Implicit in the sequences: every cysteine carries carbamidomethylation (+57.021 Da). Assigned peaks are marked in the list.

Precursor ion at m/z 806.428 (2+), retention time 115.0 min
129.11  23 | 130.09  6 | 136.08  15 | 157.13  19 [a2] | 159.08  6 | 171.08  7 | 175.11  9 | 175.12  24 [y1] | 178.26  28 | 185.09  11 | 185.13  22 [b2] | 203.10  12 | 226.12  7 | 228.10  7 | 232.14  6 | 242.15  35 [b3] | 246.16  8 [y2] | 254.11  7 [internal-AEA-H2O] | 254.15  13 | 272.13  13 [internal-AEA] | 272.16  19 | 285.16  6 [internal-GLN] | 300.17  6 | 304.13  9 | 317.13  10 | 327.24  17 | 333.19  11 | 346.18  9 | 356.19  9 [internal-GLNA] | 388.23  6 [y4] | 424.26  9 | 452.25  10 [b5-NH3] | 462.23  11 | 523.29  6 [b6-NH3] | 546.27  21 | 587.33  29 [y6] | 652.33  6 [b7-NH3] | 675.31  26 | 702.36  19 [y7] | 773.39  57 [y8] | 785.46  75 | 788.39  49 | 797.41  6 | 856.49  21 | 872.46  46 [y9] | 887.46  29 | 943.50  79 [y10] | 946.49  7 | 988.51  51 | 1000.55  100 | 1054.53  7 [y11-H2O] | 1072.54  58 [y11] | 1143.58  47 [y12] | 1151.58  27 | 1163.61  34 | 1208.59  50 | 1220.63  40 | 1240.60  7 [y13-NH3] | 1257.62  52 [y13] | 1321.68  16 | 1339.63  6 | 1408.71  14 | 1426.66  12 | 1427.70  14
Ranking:
- ALGLNAEAVADAQAAAR, 99%
Theoretical neutral mass: 1610.8376 Da
Share of listed intensity explained: 40%
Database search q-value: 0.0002
Protein's organism: Rhizobium etli
Measured neutral mass: 1610.841 Da
Likely also present: LASMGYTVLEAENGR [z=2] - y2 232.14, b3 272.16, y3 346.18, y5 546.27, y6 675.31, y7 788.39, y8 887.46, y9 988.51, y10 1151.58, y11 1208.59, y12 1339.63, y13 1426.66

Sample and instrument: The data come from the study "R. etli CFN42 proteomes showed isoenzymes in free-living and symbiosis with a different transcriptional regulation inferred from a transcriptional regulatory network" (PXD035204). Sample organism: Rhizobium etli CFN 42. The sample: strain: CFN42; material: bacteroids from root nodules; setting: symbiosis with Phaseolus vulgaris; time: 18 days post-inoculation. The peptides come from proteins digested with trypsin. Spectra from LTQ, fragmentation method HCD.